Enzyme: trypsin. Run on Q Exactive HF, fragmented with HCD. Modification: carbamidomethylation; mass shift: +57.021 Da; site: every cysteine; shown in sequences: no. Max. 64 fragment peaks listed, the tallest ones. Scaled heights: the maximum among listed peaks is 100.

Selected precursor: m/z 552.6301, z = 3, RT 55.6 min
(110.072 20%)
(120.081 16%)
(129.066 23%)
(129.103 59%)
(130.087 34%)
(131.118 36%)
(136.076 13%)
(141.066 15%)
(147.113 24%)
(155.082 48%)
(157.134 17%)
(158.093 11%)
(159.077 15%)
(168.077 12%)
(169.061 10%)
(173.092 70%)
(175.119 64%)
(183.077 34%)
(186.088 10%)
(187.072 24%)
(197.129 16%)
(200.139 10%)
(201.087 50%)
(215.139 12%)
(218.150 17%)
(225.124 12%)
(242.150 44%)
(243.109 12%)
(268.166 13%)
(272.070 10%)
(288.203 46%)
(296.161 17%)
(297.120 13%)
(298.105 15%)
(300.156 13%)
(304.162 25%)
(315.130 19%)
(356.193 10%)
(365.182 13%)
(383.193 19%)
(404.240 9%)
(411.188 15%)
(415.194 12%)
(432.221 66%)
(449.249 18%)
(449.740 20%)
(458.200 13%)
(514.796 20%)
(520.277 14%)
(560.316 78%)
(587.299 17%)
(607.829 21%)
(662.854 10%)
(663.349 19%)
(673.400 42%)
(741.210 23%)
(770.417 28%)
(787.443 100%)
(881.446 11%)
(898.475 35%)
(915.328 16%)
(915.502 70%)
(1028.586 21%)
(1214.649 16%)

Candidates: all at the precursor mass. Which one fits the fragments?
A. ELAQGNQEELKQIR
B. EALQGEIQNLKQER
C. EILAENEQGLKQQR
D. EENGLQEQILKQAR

Choose B, EALQGEIQNLKQER. How many b and y ions does each candidate match? 4 for A, 12 for B, 1 for C and 1 for D.

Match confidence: firm
Fragment matches:
- 175.119: y1
- 304.162: y2
- 432.221: y3
- 560.316: y4
- 673.400: y5
- 787.443: y6
- 915.502: y7
- 1028.586: y8
- 514.796: y8^2
- 1214.649: y10
- 607.829: y10^2
- 201.087: b2
- 158.093: y1-NH3
- 415.194: y3-NH3
- 770.417: y6-NH3
- 898.475: y7-NH3
- 449.249: y7-H2O^2
- 449.740: y7-NH3^2
- 662.854: y11-H2O^2
- 663.349: y11-NH3^2
- 183.077: b2-H2O
- 296.161: b3-H2O
- 173.092: a2
- 159.077: GE-CO internal
- 169.061: GE-H2O internal
- 186.088: QG internal
- 187.072: GE internal
- 242.150: LQ internal
- 243.109: QN internal
- 297.120: QGE-H2O internal
- 300.156: GEI internal
- 315.130: QGE internal
- 356.193: IQN internal